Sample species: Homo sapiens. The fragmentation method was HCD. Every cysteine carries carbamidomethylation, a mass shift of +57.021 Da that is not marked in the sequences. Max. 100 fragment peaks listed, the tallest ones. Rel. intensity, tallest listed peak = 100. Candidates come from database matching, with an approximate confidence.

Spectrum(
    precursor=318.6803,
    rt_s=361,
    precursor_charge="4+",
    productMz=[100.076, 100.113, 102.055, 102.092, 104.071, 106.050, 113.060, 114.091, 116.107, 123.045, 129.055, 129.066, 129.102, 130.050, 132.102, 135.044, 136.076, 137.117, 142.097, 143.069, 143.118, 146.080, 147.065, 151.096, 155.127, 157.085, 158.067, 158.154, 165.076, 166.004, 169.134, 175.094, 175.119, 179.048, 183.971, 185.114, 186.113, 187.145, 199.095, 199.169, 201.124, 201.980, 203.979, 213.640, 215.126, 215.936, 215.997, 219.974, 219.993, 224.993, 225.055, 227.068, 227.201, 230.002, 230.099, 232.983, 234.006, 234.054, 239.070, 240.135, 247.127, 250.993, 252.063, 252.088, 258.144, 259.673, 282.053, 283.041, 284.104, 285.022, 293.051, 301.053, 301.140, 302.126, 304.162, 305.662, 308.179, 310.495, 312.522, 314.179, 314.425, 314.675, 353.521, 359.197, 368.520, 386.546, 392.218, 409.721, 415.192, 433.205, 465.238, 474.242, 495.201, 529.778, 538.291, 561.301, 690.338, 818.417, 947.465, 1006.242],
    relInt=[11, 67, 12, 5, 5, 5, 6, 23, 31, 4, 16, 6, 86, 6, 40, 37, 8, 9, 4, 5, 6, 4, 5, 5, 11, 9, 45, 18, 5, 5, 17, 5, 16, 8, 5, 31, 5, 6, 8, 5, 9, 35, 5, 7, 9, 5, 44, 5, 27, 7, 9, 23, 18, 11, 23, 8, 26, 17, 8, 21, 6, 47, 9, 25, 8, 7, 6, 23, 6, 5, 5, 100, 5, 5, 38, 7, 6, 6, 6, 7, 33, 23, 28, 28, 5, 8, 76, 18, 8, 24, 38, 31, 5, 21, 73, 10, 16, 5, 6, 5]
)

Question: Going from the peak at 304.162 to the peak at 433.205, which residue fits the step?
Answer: Between the peaks lies a gap of 129.043, matching glutamate (E), for which the residue mass is 129.043.

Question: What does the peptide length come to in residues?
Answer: 10 amino acid residues.

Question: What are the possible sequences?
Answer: PVKEKEKEER
Match confidence: very high, 99%

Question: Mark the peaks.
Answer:
102.055 → imm. E
169.134 → a2
175.119 → y1
304.162 → y2
314.179 → prec-H2O^4
314.425 → prec-NH3^4
314.675 → prec-NH3^4 iso1
359.197 → y8^3
392.218 → y9^3
409.721 → y6^2
415.192 → y3-H2O
433.205 → y3
465.238 → y7-H2O^2
474.242 → y7^2
529.778 → y8-NH3^2
538.291 → y8^2
561.301 → y4
690.338 → y5
947.465 → y7

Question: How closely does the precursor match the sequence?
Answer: The deviation from the calculated m/z of 318.6793 is +3.1 ppm.

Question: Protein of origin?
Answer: Proteasome activator complex subunit 1 (PSME1, Q06323), residues 68 to 77.